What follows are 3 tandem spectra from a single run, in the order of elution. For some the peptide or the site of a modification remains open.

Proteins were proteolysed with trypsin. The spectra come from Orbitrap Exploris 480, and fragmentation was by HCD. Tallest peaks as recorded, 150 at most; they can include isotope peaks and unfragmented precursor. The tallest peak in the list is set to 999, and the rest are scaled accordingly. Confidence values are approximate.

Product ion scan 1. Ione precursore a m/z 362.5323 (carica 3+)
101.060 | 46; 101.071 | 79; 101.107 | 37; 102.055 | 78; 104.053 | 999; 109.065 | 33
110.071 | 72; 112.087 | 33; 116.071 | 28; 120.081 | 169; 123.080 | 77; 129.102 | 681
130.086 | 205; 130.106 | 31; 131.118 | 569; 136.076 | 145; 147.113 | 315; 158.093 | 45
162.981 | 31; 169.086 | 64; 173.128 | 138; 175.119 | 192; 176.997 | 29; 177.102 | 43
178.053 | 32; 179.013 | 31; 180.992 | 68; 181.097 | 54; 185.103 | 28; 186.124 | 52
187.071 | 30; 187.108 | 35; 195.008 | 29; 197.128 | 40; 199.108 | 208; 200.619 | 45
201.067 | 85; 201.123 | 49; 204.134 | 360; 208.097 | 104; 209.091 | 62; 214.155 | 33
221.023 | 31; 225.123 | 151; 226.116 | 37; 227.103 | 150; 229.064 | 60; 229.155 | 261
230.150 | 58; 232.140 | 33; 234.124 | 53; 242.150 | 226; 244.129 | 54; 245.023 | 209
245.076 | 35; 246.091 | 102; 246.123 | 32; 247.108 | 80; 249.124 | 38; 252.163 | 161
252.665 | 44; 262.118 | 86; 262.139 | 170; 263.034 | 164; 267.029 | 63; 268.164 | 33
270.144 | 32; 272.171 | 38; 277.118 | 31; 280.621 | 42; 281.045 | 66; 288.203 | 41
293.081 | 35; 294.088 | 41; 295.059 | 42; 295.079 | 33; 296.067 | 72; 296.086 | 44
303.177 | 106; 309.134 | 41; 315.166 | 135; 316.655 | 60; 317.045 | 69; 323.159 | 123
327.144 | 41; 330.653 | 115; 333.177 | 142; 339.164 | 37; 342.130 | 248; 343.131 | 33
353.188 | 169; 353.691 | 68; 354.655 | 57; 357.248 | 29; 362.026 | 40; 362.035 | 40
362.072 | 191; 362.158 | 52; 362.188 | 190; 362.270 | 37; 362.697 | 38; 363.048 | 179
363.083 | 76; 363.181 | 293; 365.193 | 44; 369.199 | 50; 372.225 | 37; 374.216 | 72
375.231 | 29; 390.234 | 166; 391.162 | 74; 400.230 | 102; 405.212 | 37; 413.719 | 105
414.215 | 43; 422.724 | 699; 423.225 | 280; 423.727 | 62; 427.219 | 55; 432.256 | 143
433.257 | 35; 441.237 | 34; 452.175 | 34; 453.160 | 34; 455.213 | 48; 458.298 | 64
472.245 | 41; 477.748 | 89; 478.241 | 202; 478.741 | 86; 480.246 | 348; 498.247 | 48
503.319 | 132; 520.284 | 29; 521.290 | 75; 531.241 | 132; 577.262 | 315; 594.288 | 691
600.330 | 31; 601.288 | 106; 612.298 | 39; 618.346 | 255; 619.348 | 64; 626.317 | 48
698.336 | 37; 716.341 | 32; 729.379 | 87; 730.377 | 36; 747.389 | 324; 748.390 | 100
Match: LQPEDIKDK
Posterior probability: 99%
Precursor mass error: -1.3 ppm; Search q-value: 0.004
Explained peaks: 147.113: y1 | 262.139: y2 | 390.234: y3 | 503.319: y4 | 252.163: y4 2+ | 618.346: y5 | 747.389: y6 | 422.724: y7 2+ | 242.150: b2 | 129.102: y1-H2O | 130.086: y1-NH3 | 244.129: y2-H2O | 372.225: y3-H2O | 187.108: y3-NH3 2+ | 600.330: y5-H2O | 729.379: y6-H2O | 365.193: y6-H2O 2+ | 413.719: y7-H2O 2+ | 414.215: y7-NH3 2+ | 477.748: y8-H2O 2+ | 478.241: y8-NH3 2+ | 225.123: b2-NH3 | 214.155: a2 | 342.130: internal-PED | 455.213: internal-PEDI | 698.336: internal-PEDIKD | 101.071: immonium Q | 101.107: immonium K | 102.055: immonium E | 130.106: y1-H2O isotope | 252.665: y4 2+ isotope | 343.131: internal-PED isotope | 423.225: y7 2+ isotope | 423.727: y7 2+ 2nd isotope | 478.741: y8-NH3 2+ isotope | 619.348: y5 isotope | 730.377: y6-H2O isotope | 748.390: y6 isotope

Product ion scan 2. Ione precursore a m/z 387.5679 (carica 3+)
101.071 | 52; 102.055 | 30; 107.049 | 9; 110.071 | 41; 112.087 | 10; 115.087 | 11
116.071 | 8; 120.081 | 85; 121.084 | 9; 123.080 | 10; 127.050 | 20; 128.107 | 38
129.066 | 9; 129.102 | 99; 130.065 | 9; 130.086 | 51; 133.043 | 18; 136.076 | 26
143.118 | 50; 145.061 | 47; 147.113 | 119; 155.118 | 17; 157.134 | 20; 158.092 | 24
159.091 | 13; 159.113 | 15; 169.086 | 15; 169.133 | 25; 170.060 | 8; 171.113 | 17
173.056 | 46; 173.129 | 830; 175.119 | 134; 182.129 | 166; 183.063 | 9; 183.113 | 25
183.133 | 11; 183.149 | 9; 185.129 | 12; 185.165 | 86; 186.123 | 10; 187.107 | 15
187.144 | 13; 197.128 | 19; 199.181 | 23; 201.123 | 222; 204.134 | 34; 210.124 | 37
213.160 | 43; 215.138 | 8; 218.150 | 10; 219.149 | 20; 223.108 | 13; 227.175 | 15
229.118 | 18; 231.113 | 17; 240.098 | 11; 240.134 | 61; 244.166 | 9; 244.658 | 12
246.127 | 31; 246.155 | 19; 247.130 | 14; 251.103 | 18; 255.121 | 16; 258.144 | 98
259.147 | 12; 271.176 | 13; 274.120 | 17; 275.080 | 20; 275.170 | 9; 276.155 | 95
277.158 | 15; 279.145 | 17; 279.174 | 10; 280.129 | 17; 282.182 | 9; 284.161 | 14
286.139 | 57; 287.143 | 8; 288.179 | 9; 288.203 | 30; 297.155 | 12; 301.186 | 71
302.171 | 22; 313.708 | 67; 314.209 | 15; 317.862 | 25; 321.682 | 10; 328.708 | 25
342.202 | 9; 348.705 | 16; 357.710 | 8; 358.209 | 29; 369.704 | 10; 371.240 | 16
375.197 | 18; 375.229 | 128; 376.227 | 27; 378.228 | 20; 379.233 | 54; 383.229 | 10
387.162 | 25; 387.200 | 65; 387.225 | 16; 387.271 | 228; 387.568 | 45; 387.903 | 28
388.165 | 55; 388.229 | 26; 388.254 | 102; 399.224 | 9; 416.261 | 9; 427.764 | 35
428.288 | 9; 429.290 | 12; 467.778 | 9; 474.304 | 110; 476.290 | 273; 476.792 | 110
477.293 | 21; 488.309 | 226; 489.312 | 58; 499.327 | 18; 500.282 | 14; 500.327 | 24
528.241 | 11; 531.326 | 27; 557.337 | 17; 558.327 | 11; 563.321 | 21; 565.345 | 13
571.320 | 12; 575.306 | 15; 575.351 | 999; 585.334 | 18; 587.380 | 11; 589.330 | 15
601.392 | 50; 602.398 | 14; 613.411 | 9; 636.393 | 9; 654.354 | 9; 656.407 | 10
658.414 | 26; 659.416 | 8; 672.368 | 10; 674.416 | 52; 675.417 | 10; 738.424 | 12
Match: not identified

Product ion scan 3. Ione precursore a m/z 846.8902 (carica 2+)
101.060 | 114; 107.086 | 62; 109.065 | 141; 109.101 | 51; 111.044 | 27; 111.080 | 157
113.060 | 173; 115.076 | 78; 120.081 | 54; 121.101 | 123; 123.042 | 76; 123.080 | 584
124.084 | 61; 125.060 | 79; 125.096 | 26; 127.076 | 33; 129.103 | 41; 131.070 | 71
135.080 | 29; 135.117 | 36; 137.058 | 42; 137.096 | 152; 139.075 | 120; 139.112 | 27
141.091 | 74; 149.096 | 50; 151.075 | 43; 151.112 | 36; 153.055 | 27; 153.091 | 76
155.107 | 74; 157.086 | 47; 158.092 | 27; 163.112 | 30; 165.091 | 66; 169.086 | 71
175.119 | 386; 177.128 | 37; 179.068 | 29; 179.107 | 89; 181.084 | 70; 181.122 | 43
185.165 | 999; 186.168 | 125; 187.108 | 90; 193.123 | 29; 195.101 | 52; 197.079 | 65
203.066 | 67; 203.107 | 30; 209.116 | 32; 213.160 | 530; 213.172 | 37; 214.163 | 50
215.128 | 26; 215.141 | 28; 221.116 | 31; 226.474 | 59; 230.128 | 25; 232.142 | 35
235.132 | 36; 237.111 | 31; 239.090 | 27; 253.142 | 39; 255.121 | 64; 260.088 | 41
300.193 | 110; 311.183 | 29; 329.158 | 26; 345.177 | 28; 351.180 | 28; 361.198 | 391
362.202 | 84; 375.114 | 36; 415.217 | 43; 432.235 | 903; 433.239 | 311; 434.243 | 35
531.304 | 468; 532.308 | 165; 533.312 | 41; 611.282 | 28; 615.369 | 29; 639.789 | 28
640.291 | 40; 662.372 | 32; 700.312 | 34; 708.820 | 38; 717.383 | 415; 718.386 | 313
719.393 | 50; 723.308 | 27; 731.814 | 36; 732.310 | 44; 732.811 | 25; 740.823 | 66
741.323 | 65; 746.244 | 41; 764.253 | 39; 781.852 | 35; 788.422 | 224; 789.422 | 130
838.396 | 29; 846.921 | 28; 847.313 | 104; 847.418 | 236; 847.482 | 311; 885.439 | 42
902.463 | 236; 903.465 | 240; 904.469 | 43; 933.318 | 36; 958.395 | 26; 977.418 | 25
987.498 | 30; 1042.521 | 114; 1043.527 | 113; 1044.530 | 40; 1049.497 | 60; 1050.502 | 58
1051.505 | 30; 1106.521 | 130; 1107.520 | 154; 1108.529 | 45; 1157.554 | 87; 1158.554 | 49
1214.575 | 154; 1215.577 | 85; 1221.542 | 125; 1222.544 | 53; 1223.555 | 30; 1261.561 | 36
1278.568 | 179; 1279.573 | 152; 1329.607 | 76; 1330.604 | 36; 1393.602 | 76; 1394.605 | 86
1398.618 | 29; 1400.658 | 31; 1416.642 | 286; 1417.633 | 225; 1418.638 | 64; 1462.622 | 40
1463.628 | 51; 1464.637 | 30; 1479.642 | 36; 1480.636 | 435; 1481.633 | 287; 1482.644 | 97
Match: none found
Several fragments fit a peptide of similar m/z: IVSDGNGM[Oxidation]NAWVAWR, 2+, precursor 846.40. Ions: 175.119: y1 | 213.160: b2 | 300.193: b3 | 361.198: y2 | 415.217: b4 | 432.235: y3 | 531.304: y4 | 717.383: y5 | 788.422: y6 | 902.463: y7 | 1049.497: y8 | 1106.521: y9 | 1479.642: y13